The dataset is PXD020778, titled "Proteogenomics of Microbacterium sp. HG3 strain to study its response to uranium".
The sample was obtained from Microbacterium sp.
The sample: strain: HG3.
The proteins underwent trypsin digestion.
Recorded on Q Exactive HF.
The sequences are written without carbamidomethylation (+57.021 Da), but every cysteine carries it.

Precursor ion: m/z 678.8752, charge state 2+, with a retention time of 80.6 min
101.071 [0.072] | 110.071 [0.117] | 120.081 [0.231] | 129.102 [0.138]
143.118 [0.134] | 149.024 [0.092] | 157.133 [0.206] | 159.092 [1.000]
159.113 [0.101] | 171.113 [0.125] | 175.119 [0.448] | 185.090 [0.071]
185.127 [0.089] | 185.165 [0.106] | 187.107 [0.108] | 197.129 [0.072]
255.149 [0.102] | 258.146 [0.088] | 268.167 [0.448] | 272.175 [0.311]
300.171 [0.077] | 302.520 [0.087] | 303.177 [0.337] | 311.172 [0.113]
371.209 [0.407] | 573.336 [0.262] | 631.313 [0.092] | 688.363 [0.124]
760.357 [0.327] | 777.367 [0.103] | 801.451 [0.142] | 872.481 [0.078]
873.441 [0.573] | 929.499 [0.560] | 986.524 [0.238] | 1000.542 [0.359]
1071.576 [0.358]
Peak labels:
a2: 159.11
y1: 175.12
b2: 187.11
internal SVA: 258.15
b3-H2O: 268.17
y5: 573.34
y6: 688.36
y7: 801.45
y8: 872.48
y9: 929.50
y10: 1000.54
y11: 1071.58
Proposed peptide: VSVAAGALDGLLDR (99%)
Modified residues: none | Molecular formula: C58H101N17O20 | Precursor mass error: -3.7 ppm | Matched intensity: 37% | Bonds covered: 9 of 13 | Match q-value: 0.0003
Probable co-eluting peptide: IAWILENVDGAR, charge 2, m/z 678.87; its peaks: b2 185.13, y3 303.18, b3 371.21, y6 631.31, y7 760.36, y8 873.44, y9 986.52